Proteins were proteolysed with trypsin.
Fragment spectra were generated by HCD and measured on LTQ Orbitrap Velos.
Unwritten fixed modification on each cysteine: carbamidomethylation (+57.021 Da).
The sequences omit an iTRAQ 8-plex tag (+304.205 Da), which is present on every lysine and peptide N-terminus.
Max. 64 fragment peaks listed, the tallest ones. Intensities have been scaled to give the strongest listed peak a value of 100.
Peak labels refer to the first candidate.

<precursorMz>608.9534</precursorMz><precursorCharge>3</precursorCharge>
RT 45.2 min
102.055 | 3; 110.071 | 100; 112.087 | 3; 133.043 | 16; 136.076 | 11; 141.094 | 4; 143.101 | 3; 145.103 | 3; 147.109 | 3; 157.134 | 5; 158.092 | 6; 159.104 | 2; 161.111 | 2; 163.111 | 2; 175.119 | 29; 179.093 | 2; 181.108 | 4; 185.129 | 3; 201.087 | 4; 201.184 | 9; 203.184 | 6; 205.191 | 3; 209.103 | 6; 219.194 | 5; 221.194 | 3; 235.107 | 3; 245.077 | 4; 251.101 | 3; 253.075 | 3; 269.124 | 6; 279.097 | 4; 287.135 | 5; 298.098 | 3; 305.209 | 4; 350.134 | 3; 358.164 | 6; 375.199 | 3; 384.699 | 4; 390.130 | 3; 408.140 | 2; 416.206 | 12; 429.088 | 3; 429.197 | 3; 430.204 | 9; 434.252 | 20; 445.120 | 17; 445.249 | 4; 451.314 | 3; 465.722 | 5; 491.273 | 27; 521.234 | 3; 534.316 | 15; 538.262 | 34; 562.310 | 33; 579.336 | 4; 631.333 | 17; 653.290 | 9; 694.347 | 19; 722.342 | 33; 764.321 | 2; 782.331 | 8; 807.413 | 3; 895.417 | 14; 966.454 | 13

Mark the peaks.
- 102.055: imm(E)
- 110.071: imm(H)
- 112.087: imm(R-NH3)
- 133.043: imm(C(cam))
- 136.076: imm(Y)
- 157.134: AL-CO internal
- 158.092: y1-NH3
- 175.119: y1
- 181.108: HA-CO internal
- 185.129: AL internal
- 201.087: AE internal
- 209.103: HA internal
- 235.107: YA internal
- 245.077: ED internal
- 251.101: DY-CO internal
- 279.097: DY internal
- 287.135: y2-NH3
- 298.098: CH internal
- 305.209: whole tag
- 350.134: DYA internal
- 358.164: LED internal
- 375.199: y3
- 390.130: EDY-H2O internal
- 408.140: EDY internal
- 429.197: ALED internal
- 430.204: b5++
- 434.252: b1
- 465.722: b6++
- 491.273: b2
- 521.234: y4-NH3
- 534.316: a3
- 538.262: y4
- 562.310: b3
- 653.290: y5
- 694.347: a4
- 722.342: b4
- 764.321: y6-H2O
- 782.331: y6
- 895.417: y7
- 966.454: y8

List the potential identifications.
EGACHALEDYAER
Confidence in the match: confident, 99%

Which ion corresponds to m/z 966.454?
m/z 966.454 represents y8, namely the last 8 residues (ALEDYAER), charge 1+.

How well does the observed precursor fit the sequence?
Calculated m/z 608.9544 implies an error of -1.7 ppm.